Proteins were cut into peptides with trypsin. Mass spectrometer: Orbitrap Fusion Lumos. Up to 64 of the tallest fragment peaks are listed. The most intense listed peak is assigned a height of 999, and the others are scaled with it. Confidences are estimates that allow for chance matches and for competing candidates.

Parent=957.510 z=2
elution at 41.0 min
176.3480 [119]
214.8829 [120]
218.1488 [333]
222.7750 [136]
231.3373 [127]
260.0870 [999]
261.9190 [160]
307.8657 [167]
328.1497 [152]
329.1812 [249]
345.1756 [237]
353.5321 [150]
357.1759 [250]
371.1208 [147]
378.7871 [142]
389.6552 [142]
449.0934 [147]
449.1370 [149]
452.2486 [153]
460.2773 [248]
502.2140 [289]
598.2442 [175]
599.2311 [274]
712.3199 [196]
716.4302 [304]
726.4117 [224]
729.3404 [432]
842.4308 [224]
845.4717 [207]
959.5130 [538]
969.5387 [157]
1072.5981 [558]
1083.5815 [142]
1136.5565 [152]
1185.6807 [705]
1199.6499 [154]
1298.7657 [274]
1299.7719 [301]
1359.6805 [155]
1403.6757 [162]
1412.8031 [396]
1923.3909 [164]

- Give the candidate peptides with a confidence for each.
  SGDLENLLLNEKQLEAK
Confidence: 99%
Alternatives: n/a

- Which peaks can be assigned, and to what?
  y2+: 218.15
y4+: 460.28
y6+: 716.43
y7+: 845.47
y8+: 959.51
y9+: 1072.60
y10+: 1185.68
y11+: 1298.77
y12+: 1412.80
b3+: 260.09
b5+: 502.21
b7+: 729.34
b8+: 842.43
y3-H2O+: 329.18
b6-H2O+: 598.24
b6-NH3+: 599.23
b7-NH3+: 712.32
internal LEN: 357.18
y11+ iso1: 1299.77

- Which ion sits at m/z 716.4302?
  It is y6+ at m/z 716.4302: the last 6 residues (KQLEAK), charge 1+.

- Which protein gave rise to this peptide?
  Octanoyltransferase (lipB, A5FIL6), residues 63 to 79.

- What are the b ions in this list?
  b3, b5, b7 and b8.

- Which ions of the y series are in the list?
  y2, y4, y6, y7, y8, y9, y10, y11 and y12.